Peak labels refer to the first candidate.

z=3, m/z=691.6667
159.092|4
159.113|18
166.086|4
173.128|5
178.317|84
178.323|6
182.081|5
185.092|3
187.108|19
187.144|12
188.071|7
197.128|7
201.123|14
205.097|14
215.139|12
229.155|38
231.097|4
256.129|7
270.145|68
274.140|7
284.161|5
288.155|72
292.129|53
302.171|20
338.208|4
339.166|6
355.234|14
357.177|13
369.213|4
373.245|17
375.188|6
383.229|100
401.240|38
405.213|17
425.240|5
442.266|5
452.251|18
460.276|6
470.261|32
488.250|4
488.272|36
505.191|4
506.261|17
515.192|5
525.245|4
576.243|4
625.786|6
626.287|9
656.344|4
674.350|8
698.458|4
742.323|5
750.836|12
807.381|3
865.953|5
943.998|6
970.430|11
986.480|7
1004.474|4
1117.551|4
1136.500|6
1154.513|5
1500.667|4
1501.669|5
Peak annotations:
| m/z | ion |
|---|---|
| 187.11 | b2 |
| 159.11 | a2 |
| 452.25 | y4 |
| 750.84 | y13^2+ |
| 256.13 | b3-H2O |
| 986.48 | y8 |
| 274.14 | b3 |
| 1501.67 | y13 13C |
| 742.32 | y13-NH3^2+ |
| 159.09 | immonium W |
| 166.09 | y1 |
| 1500.67 | y13 |
| 807.38 | y14^2+ |
Putative peptide: SVSSVLPGC(+57.02)AEPWNHGKTF
Assignment confidence: 90%
Modifications: carbamidomethylation on C9; Precursor mass error: -0.1 ppm; Bond coverage: 7 of 18; Protein: Immunoglobulin heavy constant alpha 1 (IGHA1, P01876); Protein positions: 184-202; Neutral mass: 2071.978 Da; Order not shown by the fragments: S1-V2, S4-V5, P7-E11, P12-H15, G16-T18

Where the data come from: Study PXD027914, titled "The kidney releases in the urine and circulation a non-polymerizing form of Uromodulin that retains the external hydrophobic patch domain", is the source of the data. The sample was sourced from Homo sapiens. The sample: method: Orbitrap Fusion Lumos, chymotrypsin digest, EThcD. Protein digestion was performed with chymotrypsin. Dissociation method: HCD.